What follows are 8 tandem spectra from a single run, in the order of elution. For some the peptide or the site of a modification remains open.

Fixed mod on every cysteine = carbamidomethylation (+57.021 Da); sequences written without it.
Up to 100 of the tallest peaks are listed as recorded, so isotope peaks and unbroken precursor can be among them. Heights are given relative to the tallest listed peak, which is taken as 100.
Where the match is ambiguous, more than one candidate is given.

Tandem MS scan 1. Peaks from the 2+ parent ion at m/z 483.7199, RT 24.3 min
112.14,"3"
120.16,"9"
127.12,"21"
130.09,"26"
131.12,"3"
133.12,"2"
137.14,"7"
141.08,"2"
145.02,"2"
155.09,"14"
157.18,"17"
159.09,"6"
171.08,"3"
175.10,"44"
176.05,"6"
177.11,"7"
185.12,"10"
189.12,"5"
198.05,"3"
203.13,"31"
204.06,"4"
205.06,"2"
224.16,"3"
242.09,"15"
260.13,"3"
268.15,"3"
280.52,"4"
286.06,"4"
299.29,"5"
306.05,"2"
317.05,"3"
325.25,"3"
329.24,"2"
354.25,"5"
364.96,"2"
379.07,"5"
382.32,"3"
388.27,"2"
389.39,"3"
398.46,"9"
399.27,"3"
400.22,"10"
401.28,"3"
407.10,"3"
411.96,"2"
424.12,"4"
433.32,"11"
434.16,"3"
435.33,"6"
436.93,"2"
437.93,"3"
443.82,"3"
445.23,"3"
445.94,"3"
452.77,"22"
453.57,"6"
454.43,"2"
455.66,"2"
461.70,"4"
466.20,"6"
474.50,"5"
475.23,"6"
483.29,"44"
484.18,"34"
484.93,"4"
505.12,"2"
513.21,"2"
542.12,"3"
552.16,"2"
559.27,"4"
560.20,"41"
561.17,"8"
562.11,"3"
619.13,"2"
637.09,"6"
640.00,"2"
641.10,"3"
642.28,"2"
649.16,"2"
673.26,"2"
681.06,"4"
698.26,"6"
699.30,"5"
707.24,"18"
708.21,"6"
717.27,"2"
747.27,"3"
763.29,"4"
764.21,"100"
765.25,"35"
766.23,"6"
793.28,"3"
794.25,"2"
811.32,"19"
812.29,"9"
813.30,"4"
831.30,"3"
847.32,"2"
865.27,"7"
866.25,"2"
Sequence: TTGFCTNR[Label:13C(6)15N(4)]
Estimated probability: 0.99
Cleavages seen: 6 of 7
Fragment ions:
imm. F	120.16
a2	175.10
y1	185.12
b2	203.13
b3-H2O	242.09
b3	260.13
y3	400.22
y3 M+1	401.28
b4	407.10
y7^2	433.32
y4	560.20
y4 M+1	561.17
y5	707.24
y5 M+1	708.21
y6-NH3	747.27
y6	764.21
y6 M+1	765.25
y7-H2O	847.32
y7	865.27
y7 M+1	866.25

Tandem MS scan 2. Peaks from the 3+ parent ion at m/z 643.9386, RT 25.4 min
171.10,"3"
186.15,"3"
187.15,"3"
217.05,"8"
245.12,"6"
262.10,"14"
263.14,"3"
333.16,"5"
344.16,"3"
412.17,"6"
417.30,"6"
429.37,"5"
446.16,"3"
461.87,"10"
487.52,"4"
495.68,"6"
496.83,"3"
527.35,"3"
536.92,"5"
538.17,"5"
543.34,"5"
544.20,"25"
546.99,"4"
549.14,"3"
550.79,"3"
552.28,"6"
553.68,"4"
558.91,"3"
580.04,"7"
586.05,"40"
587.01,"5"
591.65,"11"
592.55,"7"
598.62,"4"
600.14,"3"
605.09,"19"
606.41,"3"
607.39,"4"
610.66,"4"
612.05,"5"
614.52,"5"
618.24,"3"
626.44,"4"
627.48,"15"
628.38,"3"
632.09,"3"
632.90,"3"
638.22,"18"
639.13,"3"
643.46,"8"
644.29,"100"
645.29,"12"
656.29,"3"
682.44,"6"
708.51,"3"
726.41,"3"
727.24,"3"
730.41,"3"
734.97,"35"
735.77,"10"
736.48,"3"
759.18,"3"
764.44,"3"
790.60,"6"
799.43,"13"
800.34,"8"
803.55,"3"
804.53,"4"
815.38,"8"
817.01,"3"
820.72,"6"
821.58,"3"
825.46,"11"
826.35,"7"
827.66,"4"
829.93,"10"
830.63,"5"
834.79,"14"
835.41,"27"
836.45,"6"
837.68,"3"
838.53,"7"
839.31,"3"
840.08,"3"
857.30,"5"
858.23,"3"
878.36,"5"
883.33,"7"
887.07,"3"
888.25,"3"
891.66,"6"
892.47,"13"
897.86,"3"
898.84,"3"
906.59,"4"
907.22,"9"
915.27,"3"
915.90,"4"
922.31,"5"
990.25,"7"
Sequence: FNAESQGCNHEEDAGVR[Label:13C(6)15N(4)]
Estimated probability: 0.99
Cleavages seen: 10 of 16
Fragment ions:
y3^2	171.10
b2-NH3	245.12
b2	262.10
b3	333.16
y4	412.17
y8^2	461.87
y5	527.35
b5	549.14
y11^2	627.48
y6	656.29
y13^2	734.97
y14^2	799.43
y15^2	834.79
y8	922.31

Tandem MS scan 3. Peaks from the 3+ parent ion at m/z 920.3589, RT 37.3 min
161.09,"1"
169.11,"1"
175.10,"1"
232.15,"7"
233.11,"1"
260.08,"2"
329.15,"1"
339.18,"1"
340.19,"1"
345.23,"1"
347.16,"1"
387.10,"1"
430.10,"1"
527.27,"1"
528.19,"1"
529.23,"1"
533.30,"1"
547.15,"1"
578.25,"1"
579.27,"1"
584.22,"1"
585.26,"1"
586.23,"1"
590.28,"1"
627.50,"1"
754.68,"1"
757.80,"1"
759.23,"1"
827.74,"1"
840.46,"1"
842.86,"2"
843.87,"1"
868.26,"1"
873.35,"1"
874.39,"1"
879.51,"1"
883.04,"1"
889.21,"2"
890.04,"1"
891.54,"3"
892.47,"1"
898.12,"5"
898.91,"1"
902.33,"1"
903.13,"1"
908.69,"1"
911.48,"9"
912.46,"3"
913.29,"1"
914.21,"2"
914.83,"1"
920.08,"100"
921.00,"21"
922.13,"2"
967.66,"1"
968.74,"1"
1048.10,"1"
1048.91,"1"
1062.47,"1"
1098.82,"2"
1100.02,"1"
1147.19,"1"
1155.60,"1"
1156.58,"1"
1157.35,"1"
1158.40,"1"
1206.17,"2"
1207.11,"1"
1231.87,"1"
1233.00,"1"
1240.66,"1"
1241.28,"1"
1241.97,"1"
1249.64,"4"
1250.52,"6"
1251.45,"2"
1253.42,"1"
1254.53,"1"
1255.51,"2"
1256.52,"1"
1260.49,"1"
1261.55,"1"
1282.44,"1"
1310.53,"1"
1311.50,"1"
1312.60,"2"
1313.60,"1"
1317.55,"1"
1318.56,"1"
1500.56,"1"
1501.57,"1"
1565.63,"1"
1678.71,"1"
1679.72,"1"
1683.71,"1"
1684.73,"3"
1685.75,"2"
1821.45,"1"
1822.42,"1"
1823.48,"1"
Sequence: CVSTNTCIPASFHCDEESDCPDR via the M+2 peak
Estimated probability: 0.75
Close rivals: CVSTN[Deamidated]TCIPASFHCDEESDCPDR via the M+1 peak, probability 0.20
Fragment ions (first sequence):
y1	175.10
a2	232.15
b2	260.08
b3-H2O	329.15
b3	347.16
y3	387.10
b4-H2O	430.10
y4	547.15
y15-H2O^2	902.33
y15^2	911.48
y17^2	1048.10
y18^2	1098.82
y19^2	1155.60
y20^2	1206.17
y21-H2O^2	1240.66
y21^2	1249.64
y10	1282.44
y15	1821.45
y15 M+1	1822.42

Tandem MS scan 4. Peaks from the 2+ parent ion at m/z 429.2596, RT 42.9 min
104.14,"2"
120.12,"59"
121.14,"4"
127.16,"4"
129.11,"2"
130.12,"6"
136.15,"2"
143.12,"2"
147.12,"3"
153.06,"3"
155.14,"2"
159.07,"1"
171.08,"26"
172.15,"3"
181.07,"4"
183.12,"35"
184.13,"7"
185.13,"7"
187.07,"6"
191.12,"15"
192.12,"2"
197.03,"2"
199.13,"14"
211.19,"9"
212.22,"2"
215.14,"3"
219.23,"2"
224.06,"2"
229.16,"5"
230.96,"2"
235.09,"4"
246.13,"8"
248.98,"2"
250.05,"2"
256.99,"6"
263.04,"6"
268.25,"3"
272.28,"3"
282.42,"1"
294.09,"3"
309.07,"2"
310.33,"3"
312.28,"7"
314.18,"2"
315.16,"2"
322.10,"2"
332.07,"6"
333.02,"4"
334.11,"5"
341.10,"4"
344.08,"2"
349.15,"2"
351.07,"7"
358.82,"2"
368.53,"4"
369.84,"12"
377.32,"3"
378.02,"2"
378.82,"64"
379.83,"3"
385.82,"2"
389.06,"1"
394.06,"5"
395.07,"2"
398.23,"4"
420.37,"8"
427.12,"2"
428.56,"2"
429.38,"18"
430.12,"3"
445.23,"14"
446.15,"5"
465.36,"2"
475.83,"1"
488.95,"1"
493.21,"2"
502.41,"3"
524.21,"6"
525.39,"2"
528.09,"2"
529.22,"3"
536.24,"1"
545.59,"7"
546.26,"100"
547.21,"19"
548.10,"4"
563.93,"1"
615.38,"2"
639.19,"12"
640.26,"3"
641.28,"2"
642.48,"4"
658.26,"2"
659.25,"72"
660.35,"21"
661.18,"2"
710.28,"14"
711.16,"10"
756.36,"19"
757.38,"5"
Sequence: TPITLFR[Label:13C(6)15N(4)]
Estimated probability: 0.99
Cleavages seen: 6 of 6
Fragment ions:
imm. F	120.12
a2	171.08
b2-H2O	181.07
y1	185.13
b2	199.13
b3-H2O	294.09
b3	312.28
y2-H2O	314.18
y2	332.07
y6-H2O^2	369.84
y6^2	378.82
y3	445.23
y3 M+1	446.15
y4	546.26
y4 M+1	547.21
y5	659.25
y5 M+1	660.35
y6	756.36
y6 M+1	757.38

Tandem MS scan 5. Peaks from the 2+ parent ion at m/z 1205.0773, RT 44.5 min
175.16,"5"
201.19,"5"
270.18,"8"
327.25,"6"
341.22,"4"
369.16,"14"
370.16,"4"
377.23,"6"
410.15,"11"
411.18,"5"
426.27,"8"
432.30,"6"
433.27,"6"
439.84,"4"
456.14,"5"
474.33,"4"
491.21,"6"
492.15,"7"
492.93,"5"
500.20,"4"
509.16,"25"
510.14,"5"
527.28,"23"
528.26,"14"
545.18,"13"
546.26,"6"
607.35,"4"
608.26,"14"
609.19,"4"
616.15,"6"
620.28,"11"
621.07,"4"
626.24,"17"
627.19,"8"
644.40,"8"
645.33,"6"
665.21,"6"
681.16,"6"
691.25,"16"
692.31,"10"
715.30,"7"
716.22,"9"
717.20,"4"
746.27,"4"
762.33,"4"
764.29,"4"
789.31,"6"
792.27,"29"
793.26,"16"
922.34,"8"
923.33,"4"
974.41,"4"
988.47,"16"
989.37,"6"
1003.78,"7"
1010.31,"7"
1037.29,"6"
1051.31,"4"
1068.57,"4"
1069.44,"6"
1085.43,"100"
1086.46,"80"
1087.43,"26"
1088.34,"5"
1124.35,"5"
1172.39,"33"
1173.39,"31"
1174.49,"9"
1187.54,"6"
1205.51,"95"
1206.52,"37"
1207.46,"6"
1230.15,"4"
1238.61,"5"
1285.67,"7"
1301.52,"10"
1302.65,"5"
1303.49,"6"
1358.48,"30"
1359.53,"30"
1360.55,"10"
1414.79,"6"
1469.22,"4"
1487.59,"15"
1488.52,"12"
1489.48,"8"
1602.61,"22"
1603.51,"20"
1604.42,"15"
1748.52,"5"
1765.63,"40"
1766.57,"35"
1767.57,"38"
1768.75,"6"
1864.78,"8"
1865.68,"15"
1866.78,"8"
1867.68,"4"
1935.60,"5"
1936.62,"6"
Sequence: TVSVSAVYDEGESPPVTAQDTTR
Estimated probability: 0.99
Cleavages seen: 14 of 22
Fragment ions:
b3-H2O	270.18
b4-H2O	369.16
b4-H2O M+1	370.16
y3	377.23
b5-H2O	456.14
y4	492.15
b6-H2O	527.28
b6	545.18
b6 M+1	546.26
y5	620.28
b7-H2O	626.24
b7-H2O M+1	627.19
b7	644.40
y6	691.25
b8-H2O	789.31
y7	792.27
y7 M+1	793.26
b9	922.34
b9 M+1	923.33
y9	988.47
y9 M+1	989.37
b10	1051.31
y10	1085.43
y10 M+1	1086.46
y11	1172.39
y12	1301.52
y12 M+1	1302.65
y13	1358.48
y13 M+1	1359.53
y14	1487.59
y14 M+1	1488.52
y15	1602.61
y15 M+1	1603.51
y16	1765.63
y16 M+1	1766.57
y17	1864.78

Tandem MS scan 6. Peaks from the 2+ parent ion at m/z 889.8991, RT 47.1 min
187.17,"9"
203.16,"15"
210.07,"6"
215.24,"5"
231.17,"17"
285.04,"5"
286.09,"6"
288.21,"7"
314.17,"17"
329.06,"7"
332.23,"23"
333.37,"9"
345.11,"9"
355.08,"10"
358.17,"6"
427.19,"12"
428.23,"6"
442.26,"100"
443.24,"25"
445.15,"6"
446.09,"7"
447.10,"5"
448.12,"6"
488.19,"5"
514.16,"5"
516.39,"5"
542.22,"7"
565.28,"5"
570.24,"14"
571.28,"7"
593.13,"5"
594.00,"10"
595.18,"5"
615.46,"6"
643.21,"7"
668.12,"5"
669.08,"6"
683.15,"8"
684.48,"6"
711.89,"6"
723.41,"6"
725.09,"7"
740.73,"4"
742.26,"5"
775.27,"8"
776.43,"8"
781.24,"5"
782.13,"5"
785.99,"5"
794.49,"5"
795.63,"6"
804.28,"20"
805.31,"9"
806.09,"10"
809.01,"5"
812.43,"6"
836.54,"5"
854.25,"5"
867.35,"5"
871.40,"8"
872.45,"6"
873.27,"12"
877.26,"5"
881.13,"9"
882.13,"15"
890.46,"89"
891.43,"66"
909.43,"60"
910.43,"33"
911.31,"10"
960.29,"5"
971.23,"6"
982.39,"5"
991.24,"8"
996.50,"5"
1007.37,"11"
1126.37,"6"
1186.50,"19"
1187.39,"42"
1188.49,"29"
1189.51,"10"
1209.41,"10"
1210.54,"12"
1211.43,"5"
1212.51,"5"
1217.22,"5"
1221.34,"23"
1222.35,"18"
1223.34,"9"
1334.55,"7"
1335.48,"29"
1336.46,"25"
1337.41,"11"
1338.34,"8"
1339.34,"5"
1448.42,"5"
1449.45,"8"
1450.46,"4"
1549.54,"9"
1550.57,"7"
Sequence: LTCAFPVSVPDSCCR[Label:13C(6)15N(4)]
Estimated probability: 0.40
Fragment ions:
a2	187.17
b2	215.24
y2	345.11
b4	446.09
y3-NH3	488.19
a5	565.28
b5	593.13
y10^2	594.00
y6	804.28
y6 M+1	805.31
p-H2O^2	881.13
y10	1186.50
b11	1187.39
b11 M+1	1188.49

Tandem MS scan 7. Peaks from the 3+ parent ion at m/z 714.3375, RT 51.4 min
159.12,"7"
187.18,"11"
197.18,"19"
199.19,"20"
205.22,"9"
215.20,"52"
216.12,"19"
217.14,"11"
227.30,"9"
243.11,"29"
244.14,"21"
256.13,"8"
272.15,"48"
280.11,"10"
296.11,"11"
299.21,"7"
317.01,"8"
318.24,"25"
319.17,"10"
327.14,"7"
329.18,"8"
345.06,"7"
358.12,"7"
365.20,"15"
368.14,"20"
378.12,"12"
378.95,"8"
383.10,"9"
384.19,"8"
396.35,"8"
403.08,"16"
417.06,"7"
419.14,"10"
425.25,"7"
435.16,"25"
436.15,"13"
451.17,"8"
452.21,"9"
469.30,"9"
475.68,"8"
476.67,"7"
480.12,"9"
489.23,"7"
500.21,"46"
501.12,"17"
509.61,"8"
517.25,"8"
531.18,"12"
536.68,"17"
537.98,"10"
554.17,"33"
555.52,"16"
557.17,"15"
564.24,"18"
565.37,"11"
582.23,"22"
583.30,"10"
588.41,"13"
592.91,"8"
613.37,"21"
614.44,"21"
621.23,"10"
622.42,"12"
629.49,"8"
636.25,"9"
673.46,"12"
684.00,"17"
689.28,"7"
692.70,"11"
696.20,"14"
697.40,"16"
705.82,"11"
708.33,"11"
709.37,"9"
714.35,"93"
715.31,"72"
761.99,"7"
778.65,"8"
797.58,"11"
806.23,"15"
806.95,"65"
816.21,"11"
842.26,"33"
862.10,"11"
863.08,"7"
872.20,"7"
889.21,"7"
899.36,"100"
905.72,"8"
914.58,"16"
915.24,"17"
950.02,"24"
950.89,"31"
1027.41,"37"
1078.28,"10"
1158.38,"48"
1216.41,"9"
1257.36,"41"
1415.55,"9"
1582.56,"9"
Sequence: EIASEPVAEHYFYTADYK[Label:13C(6)15N(2)]
Estimated probability: 0.99
Cleavages seen: 6 of 17 | Protein match: Matrilin-1 (MATN1, A0A4X1SK61)
Fragment ions:
a2	215.20
b2	243.11
b3-H2O	296.11
y2	318.24
b4-H2O	383.10
b8 or y13-H2O^2	797.58
y15^2	914.58
y7	915.24
y16^2	950.02
y8	1078.28
y11	1415.55

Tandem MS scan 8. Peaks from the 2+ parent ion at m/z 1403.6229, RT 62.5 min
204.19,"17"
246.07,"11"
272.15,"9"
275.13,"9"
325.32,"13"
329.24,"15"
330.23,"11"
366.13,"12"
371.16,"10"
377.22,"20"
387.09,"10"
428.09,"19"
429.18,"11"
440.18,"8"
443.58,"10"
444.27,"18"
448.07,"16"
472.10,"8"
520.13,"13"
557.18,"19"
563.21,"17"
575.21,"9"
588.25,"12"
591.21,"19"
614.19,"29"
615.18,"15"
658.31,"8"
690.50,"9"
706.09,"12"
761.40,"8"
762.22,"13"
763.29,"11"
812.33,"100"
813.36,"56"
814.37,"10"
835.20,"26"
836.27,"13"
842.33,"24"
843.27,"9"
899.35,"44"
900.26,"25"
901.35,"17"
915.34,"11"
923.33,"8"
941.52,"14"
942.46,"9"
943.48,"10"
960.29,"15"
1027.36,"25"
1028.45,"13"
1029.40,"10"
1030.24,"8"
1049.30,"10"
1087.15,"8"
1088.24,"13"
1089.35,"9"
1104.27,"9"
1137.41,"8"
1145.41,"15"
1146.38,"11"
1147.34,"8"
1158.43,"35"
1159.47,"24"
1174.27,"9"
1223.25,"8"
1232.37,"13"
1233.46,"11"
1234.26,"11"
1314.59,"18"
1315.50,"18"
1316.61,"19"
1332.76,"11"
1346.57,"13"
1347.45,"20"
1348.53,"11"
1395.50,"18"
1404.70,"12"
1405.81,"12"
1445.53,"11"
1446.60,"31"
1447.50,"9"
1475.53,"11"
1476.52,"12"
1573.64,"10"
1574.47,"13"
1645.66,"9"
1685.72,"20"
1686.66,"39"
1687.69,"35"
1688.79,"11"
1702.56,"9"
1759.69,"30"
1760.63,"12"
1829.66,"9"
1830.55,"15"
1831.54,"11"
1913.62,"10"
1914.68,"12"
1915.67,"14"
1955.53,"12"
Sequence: NMNCIEMGGNPLENSGFEPGAFDGLK[Label:13C(6)15N(2)]
Estimated probability: 0.99
Cleavages seen: 13 of 25
Fragment ions:
b2	246.07
y3	325.32
y4	440.18
b4	520.13
y6	658.31
b6	762.22
y8	812.33
y8 M+1	813.36
y9	941.52
y9 M+1	942.46
b10-NH3	1104.27
y11	1145.41
y11 M+1	1146.38
y12	1232.37
y12 M+1	1233.46
b12-NH3	1314.59
b12-NH3 M+1	1315.50
y13	1346.57
y14	1475.53
y14 M+1	1476.52
b14	1574.47
y16	1685.72

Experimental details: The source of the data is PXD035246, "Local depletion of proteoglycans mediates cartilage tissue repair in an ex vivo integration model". Species of origin: Sus scrofa domesticus. The sample: material: articular cartilage explant; medium: SILAC DMEM with 10% dialyzed FBS, heavy arginine and lysine. Digest: trypsin. Run on Orbitrap Fusion Lumos, fragmented with HCD. MS2 resolution: low (0.5 m/z tolerance).